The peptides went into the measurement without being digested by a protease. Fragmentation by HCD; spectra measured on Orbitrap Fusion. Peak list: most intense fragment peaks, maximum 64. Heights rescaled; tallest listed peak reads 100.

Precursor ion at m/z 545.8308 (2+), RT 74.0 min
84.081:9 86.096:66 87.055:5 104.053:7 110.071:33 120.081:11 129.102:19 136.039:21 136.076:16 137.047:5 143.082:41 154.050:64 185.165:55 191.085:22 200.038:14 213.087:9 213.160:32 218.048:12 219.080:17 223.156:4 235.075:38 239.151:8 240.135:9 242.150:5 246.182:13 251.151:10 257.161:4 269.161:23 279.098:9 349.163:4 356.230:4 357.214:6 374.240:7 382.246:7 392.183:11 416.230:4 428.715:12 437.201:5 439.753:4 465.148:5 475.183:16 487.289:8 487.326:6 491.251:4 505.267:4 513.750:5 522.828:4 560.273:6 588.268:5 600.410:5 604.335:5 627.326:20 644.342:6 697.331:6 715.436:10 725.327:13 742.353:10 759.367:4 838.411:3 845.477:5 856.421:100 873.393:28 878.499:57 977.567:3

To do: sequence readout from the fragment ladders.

The 2+ precursor at m/z 545.8308 corresponds to a neutral mass of 1089.647 Da.

y series read C-terminus first; origin at water plus a proton (19.018):
y2 246.182: +227.164 = a gap (could be K + V, in either order)
y3 374.240: +128.058 = Q
y4 487.326: +113.086 = L/I
y5 600.410: +113.084 = L/I
y6 715.436: +115.026 = D
y7 878.499: +163.063 = Y
y8 977.567: +99.068 = V
The gap from the last y ion to the whole peptide (MH+) is 113.09, which corresponds to L/I

Here is the b series, read from the N-terminus and starting from a proton (1.007):
b2 213.160: +212.153 = a gap (could be L/I + V, in either order)
b4 491.251: +278.091 = a gap (could be D + Y, or F + M, or M + M(+15.99), in either order)
b5 604.335: +113.084 = L/I
b7 845.477: +241.142 = a gap (could be L/I + Q, in either order)
Beyond the last b ion, up to the whole peptide (MH+, less water): 227.17 = a gap (could be K + V, in either order)

Result: LVYDLLQ<gap 227.164>, incomplete where a mass is shown. L is written for L/I.

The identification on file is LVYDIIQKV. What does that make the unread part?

227.164: KV, 227.163 by calculation
Calculated mass 1089.643 Da; observed 1089.647 Da.

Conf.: 99%
Peak identities:
84.08 → imm(K-NH3)
86.10 → imm(L/I)
136.08 → imm(Y)
185.17 → a2
213.16 → b2
246.18 → y2
356.23 → y3-H2O
357.21 → y3-NH3
374.24 → y3
392.18 → internal YDI
439.75 → y7++
487.29 → b8++
487.33 → y4
491.25 → b4
505.27 → internal YDII
600.41 → y5
604.34 → b5
715.44 → y6
845.48 → b7
878.50 → y7
977.57 → y8
Likely also present: SM(ox)PDFDLHL (2+, m/z 545.75): b2 235.08, y2 269.16, y3 382.25, y5 644.34, y6 759.37, y7 856.42